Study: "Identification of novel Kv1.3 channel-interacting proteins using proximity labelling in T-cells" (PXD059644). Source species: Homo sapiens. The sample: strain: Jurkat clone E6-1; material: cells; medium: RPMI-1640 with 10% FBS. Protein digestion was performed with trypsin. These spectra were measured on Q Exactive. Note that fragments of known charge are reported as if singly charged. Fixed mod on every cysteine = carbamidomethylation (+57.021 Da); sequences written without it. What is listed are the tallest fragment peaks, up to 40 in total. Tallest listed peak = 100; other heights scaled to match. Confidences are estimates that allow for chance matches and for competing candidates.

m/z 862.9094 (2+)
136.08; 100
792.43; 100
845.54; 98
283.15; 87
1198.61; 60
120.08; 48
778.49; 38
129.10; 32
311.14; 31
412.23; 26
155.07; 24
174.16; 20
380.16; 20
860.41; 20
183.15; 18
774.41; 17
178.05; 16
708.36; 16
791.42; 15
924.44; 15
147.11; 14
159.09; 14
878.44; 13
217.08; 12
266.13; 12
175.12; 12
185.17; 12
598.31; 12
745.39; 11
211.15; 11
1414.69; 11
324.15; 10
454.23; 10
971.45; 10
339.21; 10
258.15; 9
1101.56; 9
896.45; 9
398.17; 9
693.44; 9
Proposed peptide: YFSEPLQDFWHQK 0.99
Monoisotopic mass: 1723.7995 Da | Precursor error: +2.8 ppm | Matched intensity: 59% | Backbone bonds with an ion: 9 of 12 | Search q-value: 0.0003 | Protein match: Nischarin (NISCH, Q9Y2I1) | Position in protein: 1198-1210 | Observed mass: 1723.804 Da | Order not shown by the fragments: Y1-F2, L6-Q7, H11-Q12
Fragment assignments: 120.08 [imm. F] | 129.10 [y(1)-18] | 136.08 [imm. Y] | 147.11 [y(1)] | 159.09 [imm. W] | 183.15 [int(PL-28)] | 211.15 [int(PL)] | 217.08 [int(SE)] | 258.15 [y(2)-17] | 266.13 [int(HQ)] | 283.15 [a(2)] | 311.14 [b(2)] | 324.15 [int(WH)] | 339.21 [int(PLQ)] | 380.16 [b(3)-18] | 398.17 [b(3)] | 412.23 [y(3)] | 454.23 [int(PLQD)] | 598.31 [y(4)] | 745.39 [y(5)] | 860.41 [y(6)] | 971.45 [y(7)-17] | 1101.56 [y(8)] | 1198.61 [y(9)] | 1414.69 [y(11)]